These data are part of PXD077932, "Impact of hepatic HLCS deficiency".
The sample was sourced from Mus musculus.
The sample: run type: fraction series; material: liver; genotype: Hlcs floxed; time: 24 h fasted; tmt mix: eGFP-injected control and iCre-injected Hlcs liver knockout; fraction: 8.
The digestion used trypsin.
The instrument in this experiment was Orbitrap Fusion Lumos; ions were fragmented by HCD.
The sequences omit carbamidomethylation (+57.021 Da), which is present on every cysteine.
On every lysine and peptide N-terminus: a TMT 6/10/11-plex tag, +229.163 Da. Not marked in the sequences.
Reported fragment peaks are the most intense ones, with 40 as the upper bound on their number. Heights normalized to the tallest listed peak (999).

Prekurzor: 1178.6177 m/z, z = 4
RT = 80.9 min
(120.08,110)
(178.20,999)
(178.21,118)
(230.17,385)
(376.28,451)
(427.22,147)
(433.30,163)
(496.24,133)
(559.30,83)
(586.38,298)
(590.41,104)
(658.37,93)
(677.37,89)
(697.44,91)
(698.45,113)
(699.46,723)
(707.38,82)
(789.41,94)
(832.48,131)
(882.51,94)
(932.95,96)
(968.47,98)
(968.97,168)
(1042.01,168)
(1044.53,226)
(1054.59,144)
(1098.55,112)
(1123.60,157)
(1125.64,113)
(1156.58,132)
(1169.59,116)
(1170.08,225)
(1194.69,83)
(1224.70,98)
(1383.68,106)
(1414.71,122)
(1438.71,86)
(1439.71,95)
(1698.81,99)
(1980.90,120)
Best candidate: GTVVIPTLDSLLFDNYEFPDPETFKPEHFLNEN(+0.98)GK
Match probability: 55%
Lower-ranked matches: n/a
Observed mass: 4710.442 Da
Peak assignments:
(120.08,110) "immonium F"
(178.20,999) "unassigned"
(178.21,118) "unassigned"
(230.17,385) "cleaved tag"
(376.28,451) "y1"
(427.22,147) "internal-PTLD"
(433.30,163) "y2"
(496.24,133) "unassigned"
(559.30,83) "unassigned"
(586.38,298) "b4"
(590.41,104) "unassigned"
(658.37,93) "unassigned"
(677.37,89) "y4"
(697.44,91) "unassigned"
(698.45,113) "unassigned"
(699.46,723) "b5"
(707.38,82) "unassigned"
(789.41,94) "unassigned"
(832.48,131) "internal-PETFK"
(882.51,94) "unassigned"
(932.95,96) "unassigned"
(968.47,98) "unassigned"
(968.97,168) "unassigned"
(1042.01,168) "unassigned"
(1044.53,226) "unassigned"
(1054.59,144) "unassigned"
(1098.55,112) "unassigned"
(1123.60,157) "y15++"
(1125.64,113) "unassigned"
(1156.58,132) "unassigned"
(1169.59,116) "unassigned"
(1170.08,225) "unassigned"
(1194.69,83) "b10-H2O"
(1224.70,98) "unassigned"
(1383.68,106) "unassigned"
(1414.71,122) "y10"
(1438.71,86) "unassigned"
(1439.71,95) "unassigned"
(1698.81,99) "unassigned"
(1980.90,120) "unassigned"